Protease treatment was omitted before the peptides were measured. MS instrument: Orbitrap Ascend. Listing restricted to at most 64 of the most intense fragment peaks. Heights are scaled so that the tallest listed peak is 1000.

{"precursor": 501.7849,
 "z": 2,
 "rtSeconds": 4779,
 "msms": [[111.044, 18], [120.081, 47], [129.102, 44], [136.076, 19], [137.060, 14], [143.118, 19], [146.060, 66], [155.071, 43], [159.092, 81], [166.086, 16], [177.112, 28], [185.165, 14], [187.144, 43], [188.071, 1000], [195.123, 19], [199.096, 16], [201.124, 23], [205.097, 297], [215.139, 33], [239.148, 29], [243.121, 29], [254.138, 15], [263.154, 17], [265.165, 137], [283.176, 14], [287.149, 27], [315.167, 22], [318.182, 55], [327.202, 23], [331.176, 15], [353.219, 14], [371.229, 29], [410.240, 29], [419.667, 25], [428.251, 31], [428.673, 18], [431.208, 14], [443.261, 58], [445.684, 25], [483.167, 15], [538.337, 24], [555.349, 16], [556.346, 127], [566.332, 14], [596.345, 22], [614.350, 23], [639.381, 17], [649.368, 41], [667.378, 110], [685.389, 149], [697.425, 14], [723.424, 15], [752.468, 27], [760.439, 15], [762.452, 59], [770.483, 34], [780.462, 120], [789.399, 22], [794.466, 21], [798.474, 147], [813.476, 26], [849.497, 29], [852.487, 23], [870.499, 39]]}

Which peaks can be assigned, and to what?
159.092	imm W
205.097	y1
215.139	a2
315.167	internal GSVA
318.182	y2
353.219	b3-H2O
371.229	b3
410.240	b4-H2O
428.251	b4
596.345	b6-H2O
614.350	b6
667.378	b7-H2O
685.389	b7
760.439	y7
770.483	a8
780.462	b8-H2O
798.474	b8

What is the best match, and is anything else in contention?
* ELKGSVAIW - 0.99

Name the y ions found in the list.
y1, y2 and y7.

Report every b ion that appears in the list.
b3, b4, b6, b7 and b8.

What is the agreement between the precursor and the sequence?
That is an error of +0.7 ppm, since the calculated m/z is 501.7846.